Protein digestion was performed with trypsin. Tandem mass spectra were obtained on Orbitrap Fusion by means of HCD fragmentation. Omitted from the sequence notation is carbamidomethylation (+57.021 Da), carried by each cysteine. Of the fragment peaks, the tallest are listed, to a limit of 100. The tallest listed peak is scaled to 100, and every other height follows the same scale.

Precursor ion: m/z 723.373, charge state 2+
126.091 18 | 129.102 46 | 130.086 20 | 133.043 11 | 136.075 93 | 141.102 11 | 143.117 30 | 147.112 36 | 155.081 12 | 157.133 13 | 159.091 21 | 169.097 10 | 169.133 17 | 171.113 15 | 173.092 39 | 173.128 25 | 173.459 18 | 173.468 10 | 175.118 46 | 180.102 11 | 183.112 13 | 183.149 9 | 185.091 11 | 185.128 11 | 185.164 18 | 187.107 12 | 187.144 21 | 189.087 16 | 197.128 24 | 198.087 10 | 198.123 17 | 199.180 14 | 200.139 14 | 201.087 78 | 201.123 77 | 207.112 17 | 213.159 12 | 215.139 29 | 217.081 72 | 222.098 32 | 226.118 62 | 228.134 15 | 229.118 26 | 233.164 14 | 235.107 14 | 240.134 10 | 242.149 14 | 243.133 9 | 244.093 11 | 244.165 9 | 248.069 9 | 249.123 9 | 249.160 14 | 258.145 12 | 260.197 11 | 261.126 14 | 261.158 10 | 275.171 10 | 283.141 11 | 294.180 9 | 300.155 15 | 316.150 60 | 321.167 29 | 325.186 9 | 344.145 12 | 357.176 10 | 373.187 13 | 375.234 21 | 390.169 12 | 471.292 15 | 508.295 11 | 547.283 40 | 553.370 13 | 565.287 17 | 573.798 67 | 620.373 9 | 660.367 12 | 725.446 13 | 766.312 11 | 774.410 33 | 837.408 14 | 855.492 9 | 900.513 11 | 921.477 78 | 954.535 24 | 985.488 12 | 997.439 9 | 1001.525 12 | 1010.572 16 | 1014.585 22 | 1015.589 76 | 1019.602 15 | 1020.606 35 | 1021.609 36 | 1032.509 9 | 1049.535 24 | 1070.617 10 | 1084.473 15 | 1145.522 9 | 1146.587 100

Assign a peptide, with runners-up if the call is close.
AEVPQFNIGDTVR
P(correct): 99%

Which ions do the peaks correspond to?
a2	173.092
y1	175.118
b2	201.087
b3	300.155
internal DTV	316.150
internal VPQ	325.186
internal PQF	373.187
y3	375.234
y5	547.283
y10-NH3²⁺	565.287
y10²⁺	573.798
y6	660.367
y7	774.410
y8	921.477
y9-NH3	1032.509
y9	1049.535
y10	1146.587

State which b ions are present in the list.
b2 and b3.

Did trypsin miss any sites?
No missed sites.

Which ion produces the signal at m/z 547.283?
m/z 547.283 = y5; the last 5 residues (GDTVR), charge 1+.